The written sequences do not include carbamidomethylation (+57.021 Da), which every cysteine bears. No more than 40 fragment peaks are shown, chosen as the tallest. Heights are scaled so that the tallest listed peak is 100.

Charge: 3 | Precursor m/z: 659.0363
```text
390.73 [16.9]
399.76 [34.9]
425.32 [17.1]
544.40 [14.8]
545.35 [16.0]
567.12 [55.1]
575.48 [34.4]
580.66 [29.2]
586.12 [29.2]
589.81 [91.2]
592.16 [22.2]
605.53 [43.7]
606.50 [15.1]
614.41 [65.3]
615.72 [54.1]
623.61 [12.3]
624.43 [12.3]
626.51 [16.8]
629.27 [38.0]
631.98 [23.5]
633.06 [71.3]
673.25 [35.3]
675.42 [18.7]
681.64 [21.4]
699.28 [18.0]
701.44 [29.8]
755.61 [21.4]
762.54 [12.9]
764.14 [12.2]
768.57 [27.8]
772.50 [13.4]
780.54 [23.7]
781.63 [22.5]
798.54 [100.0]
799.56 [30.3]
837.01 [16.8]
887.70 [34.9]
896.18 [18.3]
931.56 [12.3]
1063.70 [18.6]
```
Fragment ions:
614.41: y6
701.44: y7
798.54: y8
399.76: y8(2+)
764.14: y14(2+)
896.18: y16(2+)
931.56: y17(2+)
675.42: b6
1063.70: b9
589.81: b10(2+)
681.64: b12(2+)
780.54: y8-H2O
544.40: b5-H2O
799.56: y8 13C
Potential peptides:
* LATYLILM[Oxidation]KNPSPADLAK: highly likely
PTMs: oxidation on M8
Calculated mass: 1974.0860 Da
Matched intensity: 41%
Bond coverage: 8 of 17
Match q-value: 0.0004
Source protein: Apolipoprotein B (APOB, A0A8V0XV56)
Residues: 551-568

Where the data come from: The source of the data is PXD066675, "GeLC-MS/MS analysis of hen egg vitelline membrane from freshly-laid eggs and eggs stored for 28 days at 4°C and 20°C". The biological source of the sample is Gallus gallus. Conditions of this sample: strain: Lohmann Tradition laying hens; material: egg vitelline membrane; time: 0 days (freshly laid); treatment: none (freshly laid). The protease here was trypsin. Measured on LTQ Orbitrap Velos. MS2 resolution: low (0.5 m/z tolerance).